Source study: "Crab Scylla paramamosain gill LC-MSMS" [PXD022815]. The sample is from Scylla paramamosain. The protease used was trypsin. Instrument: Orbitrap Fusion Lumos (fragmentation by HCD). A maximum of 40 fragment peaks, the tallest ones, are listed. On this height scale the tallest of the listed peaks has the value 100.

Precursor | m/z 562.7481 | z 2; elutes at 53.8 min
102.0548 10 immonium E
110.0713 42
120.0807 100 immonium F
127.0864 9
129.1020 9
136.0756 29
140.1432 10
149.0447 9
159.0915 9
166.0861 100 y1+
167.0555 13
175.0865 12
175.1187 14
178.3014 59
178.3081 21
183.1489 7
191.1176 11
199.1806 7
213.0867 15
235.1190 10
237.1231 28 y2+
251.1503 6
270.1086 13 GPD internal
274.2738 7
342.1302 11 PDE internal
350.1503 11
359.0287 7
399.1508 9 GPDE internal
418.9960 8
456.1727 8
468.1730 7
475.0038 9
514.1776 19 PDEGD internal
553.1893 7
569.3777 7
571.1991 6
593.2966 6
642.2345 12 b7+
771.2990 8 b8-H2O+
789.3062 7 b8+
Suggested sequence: AGPDEGDFVAF
Estimated probability: 85%
Modifications: none
Molecular formula: C51H69N11O18
Mass error: -0.5 ppm
From protein: Basement membrane-specific heparan sulfate proteoglycan core protein (O3P69_003490, A0AAW0UMJ9)
Protein positions: 2069-2079
Peptide ends: one end was not made by the enzyme
Residues whose order the peaks leave open: A1-D7